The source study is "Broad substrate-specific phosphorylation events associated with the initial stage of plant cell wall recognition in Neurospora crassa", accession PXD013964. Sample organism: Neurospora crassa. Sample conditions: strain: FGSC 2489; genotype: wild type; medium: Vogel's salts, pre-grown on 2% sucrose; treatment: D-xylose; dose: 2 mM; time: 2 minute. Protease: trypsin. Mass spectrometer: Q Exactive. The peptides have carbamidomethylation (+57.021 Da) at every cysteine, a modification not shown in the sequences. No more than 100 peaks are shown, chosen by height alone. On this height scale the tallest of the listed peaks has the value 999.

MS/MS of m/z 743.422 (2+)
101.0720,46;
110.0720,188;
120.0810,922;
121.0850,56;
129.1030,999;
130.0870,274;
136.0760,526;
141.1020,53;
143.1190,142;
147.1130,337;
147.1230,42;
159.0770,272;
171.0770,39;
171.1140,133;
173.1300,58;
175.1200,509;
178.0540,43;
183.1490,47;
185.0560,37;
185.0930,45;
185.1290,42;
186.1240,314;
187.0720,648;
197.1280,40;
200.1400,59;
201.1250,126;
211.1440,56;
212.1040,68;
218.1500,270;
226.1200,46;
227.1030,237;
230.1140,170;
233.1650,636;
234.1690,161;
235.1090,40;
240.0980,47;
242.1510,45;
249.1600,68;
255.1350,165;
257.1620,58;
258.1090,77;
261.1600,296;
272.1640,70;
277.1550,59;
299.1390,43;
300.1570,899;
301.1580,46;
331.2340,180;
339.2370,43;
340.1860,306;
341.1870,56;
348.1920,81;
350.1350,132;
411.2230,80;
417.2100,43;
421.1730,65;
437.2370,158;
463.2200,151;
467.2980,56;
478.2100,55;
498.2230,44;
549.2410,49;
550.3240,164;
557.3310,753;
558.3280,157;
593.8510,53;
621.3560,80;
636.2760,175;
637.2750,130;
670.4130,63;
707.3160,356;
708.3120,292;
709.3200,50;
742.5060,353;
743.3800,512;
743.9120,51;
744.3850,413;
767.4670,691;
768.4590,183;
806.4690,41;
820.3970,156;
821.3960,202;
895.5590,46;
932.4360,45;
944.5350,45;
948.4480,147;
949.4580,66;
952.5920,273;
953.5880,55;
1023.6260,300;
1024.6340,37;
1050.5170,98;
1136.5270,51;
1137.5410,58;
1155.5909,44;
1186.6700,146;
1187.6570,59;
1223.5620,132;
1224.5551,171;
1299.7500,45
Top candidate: DALYAGKPLPEIAK
Est. probability: 0.99
Elemental formula: C69H112N16O20 | Calculated monoisotopic mass: 1484.8239 Da | Matched intensity: 47% | Backbone bonds with an ion: 11 of 13 | Source protein: HMG box domain-containing protein (NCU02695, Q7SH34) | Taxon: Neurospora crassa
Fragment assignments: y1-18 129.1030 | y1-17 130.0870 | Imm-Y 136.0760 | y1 147.1130 | a2 159.0770 | b2 187.0720 | y2-18 200.1400 | y2-17 201.1250 | y2 218.1500 | int(AGK) 257.1620 | a3 272.1640 | b3 300.1570 | b3 13C 301.1580 | y3 331.2340 | int(KPL) 339.2370 | int(LPE) 340.1860 | int(LPE) 13C 341.1870 | int(ALY) 348.1920 | int(PEIA) 411.2230 | int(PLPE) 437.2370 | b4 463.2200 | int(PLPEI) 550.3240 | y5 557.3310 | y11(2+) 593.8510 | y6 670.4130 | y7 767.4670 | y8 895.5590 | y9 952.5920 | y9 13C 953.5880 | y10 1023.6260 | y10 13C 1024.6340 | b11 1155.5909 | y11 1186.6700 | y12 1299.7500